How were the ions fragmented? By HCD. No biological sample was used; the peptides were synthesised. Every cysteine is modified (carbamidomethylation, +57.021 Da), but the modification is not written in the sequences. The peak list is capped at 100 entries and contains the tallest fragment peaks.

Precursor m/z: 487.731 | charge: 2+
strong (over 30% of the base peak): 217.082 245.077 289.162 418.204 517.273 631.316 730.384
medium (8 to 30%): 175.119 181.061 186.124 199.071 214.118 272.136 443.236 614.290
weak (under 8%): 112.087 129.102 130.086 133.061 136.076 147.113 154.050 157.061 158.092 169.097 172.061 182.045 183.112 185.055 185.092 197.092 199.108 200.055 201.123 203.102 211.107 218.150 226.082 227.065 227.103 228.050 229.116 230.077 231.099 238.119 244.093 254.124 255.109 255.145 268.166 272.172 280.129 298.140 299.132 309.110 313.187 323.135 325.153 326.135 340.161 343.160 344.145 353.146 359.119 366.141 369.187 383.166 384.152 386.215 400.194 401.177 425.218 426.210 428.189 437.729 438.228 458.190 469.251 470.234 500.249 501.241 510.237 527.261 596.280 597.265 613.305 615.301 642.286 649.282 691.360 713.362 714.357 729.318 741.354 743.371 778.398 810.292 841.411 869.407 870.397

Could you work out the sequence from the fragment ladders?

The precursor's neutral mass is 973.447 Da, given m/z 487.731 and charge 2+.

Start at 19.018 (water plus a proton) and follow the y series from the C-terminus:
y1 175.119: +156.101 = R
y2 289.162: +114.043 = N
y3 418.204: +129.042 = E
y4 517.273: +99.069 = V
y5 631.316: +114.043 = N
y6 730.384: +99.068 = V
Delta mass, final y ion to intact peptide (MH+): 244.07 = maybe D + E, or M(+15.99) + P; order not shown

b-ion ladder, read starting at the N-terminus, from a single proton (1.007):
b2 245.077: +244.070 = maybe D + E, or M(+15.99) + P; order not shown
b3 344.145: +99.068 = V
b4 458.190: +114.045 = N

These steps get as far as (244.070 Da)VNVENR, leaving the gaps open.

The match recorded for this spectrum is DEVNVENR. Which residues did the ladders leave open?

The gap of 244.070 is DE, calculated 244.070.
Whole peptide: calculated 973.446 Da, measured 973.447.

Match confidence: secure, 99%
Identified fragments: 112.087 imm. R-NH3 | 158.092 y1-NH3 | 175.119 y1 | 186.124 int. VN-CO | 201.123 int. EV-CO | 211.107 int. EV-H2O | 214.118 int. VN | 217.082 a2 | 226.082 int. EN-H2O | 227.065 b2-H2O | 229.116 int. EV | 244.093 int. EN | 245.077 b2 | 272.136 y2-NH3 | 289.162 y2 | 313.187 int. VNV | 325.153 int. EVN-H2O | 326.135 b3-H2O | 343.160 int. EVN | 344.145 b3 | 400.194 y3-H2O | 401.177 y3-NH3 | 418.204 y3 | 458.190 b4 | 500.249 y4-NH3 | 517.273 y4 | 613.305 y5-H2O | 614.290 y5-NH3 | 631.316 y5 | 713.362 y6-NH3 | 730.384 y6 | 841.411 y7-H2O